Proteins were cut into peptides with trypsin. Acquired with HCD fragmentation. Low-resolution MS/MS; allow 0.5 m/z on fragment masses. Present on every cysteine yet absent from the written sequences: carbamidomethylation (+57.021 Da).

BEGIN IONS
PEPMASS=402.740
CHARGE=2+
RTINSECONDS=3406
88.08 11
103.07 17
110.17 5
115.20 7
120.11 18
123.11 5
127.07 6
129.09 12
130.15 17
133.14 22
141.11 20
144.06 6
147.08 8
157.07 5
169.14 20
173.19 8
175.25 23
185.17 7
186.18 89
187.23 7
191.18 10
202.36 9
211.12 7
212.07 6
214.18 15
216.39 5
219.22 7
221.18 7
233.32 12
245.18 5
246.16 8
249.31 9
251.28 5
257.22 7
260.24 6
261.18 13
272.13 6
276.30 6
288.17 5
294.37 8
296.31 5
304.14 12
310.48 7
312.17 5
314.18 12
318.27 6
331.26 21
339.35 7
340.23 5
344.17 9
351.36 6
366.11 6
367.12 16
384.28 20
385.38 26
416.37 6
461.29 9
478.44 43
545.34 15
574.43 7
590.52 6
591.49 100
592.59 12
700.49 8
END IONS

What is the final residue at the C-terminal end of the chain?
Arginine (R).

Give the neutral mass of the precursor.
By the relation M = (m/z − 1.00728) × 2, M is 803.465 Da.

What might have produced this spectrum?
NVLFGVR (fairly high)

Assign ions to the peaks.
591.49	y5
186.18	a2
478.44	y4
175.25	y1
331.26	y3
120.11	Imm-F
214.18	b2
592.59	y5 iso1
461.29	y4-NH3
574.43	y5-NH3

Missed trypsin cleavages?
Missed sites: 0.

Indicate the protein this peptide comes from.
Transketolase (DR_2256, Q9RS71), residues 408 to 414.

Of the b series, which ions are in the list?
b2.

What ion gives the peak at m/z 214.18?
The peak at m/z 214.18 is assigned to b2, which represents the first 2 residues (NV), charge 1+.